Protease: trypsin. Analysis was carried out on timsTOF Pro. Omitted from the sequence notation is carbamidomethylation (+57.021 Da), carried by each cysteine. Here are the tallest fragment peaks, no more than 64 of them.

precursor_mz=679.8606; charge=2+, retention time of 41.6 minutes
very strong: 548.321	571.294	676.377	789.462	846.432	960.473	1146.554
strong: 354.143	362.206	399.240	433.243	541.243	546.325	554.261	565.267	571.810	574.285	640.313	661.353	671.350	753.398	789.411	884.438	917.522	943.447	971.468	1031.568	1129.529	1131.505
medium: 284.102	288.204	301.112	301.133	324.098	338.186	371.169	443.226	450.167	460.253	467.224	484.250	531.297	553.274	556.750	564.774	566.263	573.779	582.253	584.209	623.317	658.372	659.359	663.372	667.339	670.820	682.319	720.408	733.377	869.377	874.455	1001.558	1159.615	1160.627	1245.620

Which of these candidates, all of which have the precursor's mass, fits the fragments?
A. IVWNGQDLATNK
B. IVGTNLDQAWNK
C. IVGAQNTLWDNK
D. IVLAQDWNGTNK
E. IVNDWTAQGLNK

A, IVWNGQDLATNK. How many b and y ions match? 12 for A, 5 for B, 4 for C, 5 for D and 4 for E.

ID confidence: 0.99
Labelled peaks: internal-GQD (301.112); y3 (362.206); b3 (399.240); y4 (433.243); y5 (546.325); b5-NH3 (553.274); y10-H2O^2+ (564.774); y10-NH3^2+ (565.267); y10^2+ (573.779); y10^2+ isotope (574.285); y11^2+ (623.317); y6 (661.353); precursor-NH3^2+ (671.350); y7 (789.411); y8 (846.432); y9-NH3 (943.447); y9 (960.473); y10-NH3 (1129.529); y10 (1146.554); y11 (1245.620)
Apparently also in the isolation window: ASACSMLVCYAK (2+, m/z 680.81): y4 (541.243); y5 (640.313); y6 (753.398); y7 (884.438); y8 (971.468); y9 (1131.505)